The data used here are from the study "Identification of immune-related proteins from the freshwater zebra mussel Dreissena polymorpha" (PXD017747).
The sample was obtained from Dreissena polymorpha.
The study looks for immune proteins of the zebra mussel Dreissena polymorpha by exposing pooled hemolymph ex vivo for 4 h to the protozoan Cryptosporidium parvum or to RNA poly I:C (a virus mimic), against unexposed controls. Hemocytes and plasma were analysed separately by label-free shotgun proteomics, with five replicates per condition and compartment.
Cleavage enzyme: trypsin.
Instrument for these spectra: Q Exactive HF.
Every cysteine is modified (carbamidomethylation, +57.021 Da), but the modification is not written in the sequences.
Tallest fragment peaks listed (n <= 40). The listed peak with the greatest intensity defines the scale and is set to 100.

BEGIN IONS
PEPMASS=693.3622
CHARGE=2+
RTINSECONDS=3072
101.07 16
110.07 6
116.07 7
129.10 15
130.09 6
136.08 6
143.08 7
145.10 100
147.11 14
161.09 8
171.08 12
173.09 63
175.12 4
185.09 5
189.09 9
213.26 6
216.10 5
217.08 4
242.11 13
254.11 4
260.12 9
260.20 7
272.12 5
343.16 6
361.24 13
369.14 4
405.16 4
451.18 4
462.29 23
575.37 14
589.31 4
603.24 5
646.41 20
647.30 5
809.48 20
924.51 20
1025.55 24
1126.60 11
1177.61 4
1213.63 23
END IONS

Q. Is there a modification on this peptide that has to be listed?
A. The answer is no.

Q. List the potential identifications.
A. TASTTDYALTTIK - 0.99

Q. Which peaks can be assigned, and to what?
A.
129.10	y1-H2O
130.09	y1-NH3
136.08	immonium Y
145.10	a2
147.11	y1
161.09	internal ST-CO
171.08	internal ST-H2O
173.09	b2
189.09	internal ST
217.08	internal TD
242.11	b3-H2O
260.12	b3
260.20	y2
343.16	b4-H2O
361.24	y3
405.16	internal STTD
451.18	internal TDYA
462.29	y4
575.37	y5
646.41	y6
809.48	y7
924.51	y8
1025.55	y9
1126.60	y10
1213.63	y11

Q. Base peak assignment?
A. m/z 145.10 is identified as a2, representing the first 2 residues (TA), charge 1+, minus CO.

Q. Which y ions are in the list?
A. y1, y2, y3, y4, y5, y6, y7, y8, y9, y10 and y11.

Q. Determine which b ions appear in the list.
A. b2 and b3.

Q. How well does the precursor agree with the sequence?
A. The theoretical value, m/z 693.3616, yields a relative error of +0.9 ppm.